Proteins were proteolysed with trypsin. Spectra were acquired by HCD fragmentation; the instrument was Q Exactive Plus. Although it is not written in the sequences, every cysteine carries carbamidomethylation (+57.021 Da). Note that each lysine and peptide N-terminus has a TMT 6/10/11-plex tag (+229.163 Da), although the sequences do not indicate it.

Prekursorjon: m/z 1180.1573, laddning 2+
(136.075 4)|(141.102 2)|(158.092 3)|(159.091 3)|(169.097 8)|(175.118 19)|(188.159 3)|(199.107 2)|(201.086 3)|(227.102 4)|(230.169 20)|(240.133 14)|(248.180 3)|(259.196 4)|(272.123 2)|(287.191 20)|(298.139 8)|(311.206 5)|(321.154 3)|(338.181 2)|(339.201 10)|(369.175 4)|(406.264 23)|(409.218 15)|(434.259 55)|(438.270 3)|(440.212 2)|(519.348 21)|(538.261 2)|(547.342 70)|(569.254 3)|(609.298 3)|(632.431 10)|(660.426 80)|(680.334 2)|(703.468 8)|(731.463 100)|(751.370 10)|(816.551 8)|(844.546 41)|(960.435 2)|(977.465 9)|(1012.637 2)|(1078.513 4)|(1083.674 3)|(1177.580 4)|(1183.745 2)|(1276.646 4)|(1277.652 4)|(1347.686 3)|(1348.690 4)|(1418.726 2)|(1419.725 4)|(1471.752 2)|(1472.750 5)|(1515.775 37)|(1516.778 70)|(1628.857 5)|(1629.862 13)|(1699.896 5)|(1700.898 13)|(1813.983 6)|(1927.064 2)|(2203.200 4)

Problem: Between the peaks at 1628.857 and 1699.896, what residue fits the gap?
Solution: The peaks are 71.039 apart, matching alanine (A) with residue mass 71.037.

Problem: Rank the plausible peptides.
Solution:
1. GFLLALPAAVVTPEAAAEAYR (confidence 99%)

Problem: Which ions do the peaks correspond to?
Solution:
m/z 136.08: Imm-Y
m/z 141.10: int PA-28
m/z 158.09: y1-17
m/z 169.10: int PA
m/z 175.12: y1
m/z 199.11: int TP
m/z 201.09: int EA
m/z 227.10: int PE
m/z 230.17: cleaved tag
m/z 240.13: int PAA
m/z 259.20: a1
m/z 272.12: int EAA
m/z 287.19: b1
m/z 298.14: int PEA
m/z 321.15: y2-17
m/z 338.18: y2
m/z 339.20: int PAAV
m/z 369.18: int PEAA
m/z 406.26: a2
m/z 409.22: y3
m/z 434.26: b2
m/z 438.27: int PAAVV
m/z 440.21: int PEAAA
m/z 519.35: a3
m/z 538.26: y4
m/z 547.34: b3
m/z 569.25: int PEAAAE
m/z 609.30: y5
m/z 632.43: a4
m/z 660.43: b4
m/z 680.33: y6
m/z 703.47: a5
m/z 731.46: b5
m/z 751.37: y7
m/z 816.55: a6
m/z 844.55: b6
m/z 960.44: y9-17
m/z 977.47: y9
m/z 1012.64: b8
m/z 1078.51: y10
m/z 1083.67: b9
m/z 1177.58: y11
m/z 1276.65: y12
m/z 1277.65: y12 isotope
m/z 1347.69: y13
m/z 1348.69: y13 isotope
m/z 1418.73: y14
m/z 1515.78: y15
m/z 1628.86: y16
m/z 1699.90: y17

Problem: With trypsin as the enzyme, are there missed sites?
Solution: Count: 0.

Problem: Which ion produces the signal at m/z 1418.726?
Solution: The identity of the m/z 1418.726 peak is y14: the last 14 residues (AAVVTPEAAAEAYR), charge 1+.